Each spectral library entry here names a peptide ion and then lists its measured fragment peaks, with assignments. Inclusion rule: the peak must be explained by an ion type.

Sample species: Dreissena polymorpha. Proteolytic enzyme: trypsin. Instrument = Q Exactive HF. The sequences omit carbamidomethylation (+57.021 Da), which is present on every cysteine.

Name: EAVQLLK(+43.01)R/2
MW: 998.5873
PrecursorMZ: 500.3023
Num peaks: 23
72.081 34 immonium V
84.045 7 immonium E-H2O
86.097 100 immonium L/I
101.071 8 immonium Q
102.055 5 a1
143.117 7 internal AV-CO
158.092 2 y1-NH3
171.113 5 internal AV
173.092 8 a2
175.119 15 y1
183.077 4 b2-H2O
199.181 18 internal LL-CO
201.087 11 b2
227.176 7 internal LL
228.134 6 internal VQ
282.144 3 b3-H2O
346.220 3 y2
442.277 12 y3-NH3
459.305 5 y3
555.360 4 y4-NH3
572.388 9 y4
683.418 7 y5-NH3
700.446 7 y5
Assignment confidence: very likely, 90%

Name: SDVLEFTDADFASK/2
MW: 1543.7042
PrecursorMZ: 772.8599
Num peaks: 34
120.081 51 immonium F
129.102 47 y1-H2O
130.086 8 y1-NH3
147.113 17 y1
175.071 10 a2
185.165 66 internal VL-CO
203.066 42 b2
213.160 42 internal VL
215.103 3 internal DV
215.138 14 internal LE-CO
216.134 4 y2-H2O
217.081 5 internal TD
234.144 24 y2
243.133 25 internal LE
249.122 8 internal FT
274.139 14 a3
302.098 8 internal DAD
302.134 100 b3
305.183 18 y3
334.138 7 internal ADF
342.202 5 internal VLE
387.222 7 a4
415.217 10 b4
452.250 37 y4
516.268 5 a5
544.260 4 b5
567.275 14 y5
638.314 26 y6
753.344 23 y7
854.388 41 y8
1001.455 57 y9
1112.493 13 y10-H2O
1130.500 42 y10
1243.587 20 y11
Assignment confidence: near certain, 99%